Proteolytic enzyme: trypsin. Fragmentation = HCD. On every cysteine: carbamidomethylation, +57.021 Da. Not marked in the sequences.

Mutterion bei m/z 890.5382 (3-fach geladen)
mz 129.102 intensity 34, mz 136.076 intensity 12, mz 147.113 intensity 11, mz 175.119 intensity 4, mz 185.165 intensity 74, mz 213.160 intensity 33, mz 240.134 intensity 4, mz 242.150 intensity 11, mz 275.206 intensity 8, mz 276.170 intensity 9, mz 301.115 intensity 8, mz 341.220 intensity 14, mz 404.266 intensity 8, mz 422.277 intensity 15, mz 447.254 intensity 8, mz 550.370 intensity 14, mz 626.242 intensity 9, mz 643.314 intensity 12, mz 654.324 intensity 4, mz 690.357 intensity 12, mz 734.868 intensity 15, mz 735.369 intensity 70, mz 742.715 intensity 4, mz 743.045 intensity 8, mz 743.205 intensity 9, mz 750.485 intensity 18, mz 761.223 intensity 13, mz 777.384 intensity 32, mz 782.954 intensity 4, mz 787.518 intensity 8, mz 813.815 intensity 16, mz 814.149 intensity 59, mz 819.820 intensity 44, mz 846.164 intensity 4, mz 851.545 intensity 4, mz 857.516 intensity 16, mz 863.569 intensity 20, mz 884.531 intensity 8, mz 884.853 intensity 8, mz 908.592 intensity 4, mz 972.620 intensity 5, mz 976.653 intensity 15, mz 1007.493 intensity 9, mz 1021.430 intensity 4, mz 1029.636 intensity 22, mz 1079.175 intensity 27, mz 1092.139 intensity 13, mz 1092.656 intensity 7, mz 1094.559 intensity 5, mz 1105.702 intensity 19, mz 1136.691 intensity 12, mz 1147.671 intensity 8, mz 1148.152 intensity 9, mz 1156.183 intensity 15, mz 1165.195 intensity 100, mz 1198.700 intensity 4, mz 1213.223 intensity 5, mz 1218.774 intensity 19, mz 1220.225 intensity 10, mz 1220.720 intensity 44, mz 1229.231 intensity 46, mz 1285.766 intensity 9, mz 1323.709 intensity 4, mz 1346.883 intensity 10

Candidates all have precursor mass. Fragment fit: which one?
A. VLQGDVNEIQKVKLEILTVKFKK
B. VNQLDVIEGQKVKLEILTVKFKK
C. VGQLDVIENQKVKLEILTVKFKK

Candidate A. The matched b and y ions number 23 for A, 15 for B and 19 for C.

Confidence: 99%
Assignments:
129.102 → y1-H2O
147.113 → y1
185.165 → a2
213.160 → b2
242.150 → int. LQ
275.206 → y2
276.170 → int. KF
301.115 → int. QGD
341.220 → b3
404.266 → y3-H2O
422.277 → y3
550.370 → y4
750.485 → y6
782.954 → b14 2+
787.518 → y13 2+
819.820 → y21 3+
851.545 → y14 2+
857.516 → y22 3+
863.569 → y7
884.531 → p-H2O 3+
884.853 → p-NH3 3+
972.620 → y16 2+
976.653 → y8
1029.636 → y17 2+
1079.175 → y18 2+
1105.702 → y9
1136.691 → y19 2+
1156.183 → y20-H2O 2+
1165.195 → y20 2+
1218.774 → y10
1220.225 → y21-H2O 2+
1220.720 → y21-NH3 2+
1229.231 → y21 2+
1285.766 → y22 2+
1323.709 → b12
1346.883 → y11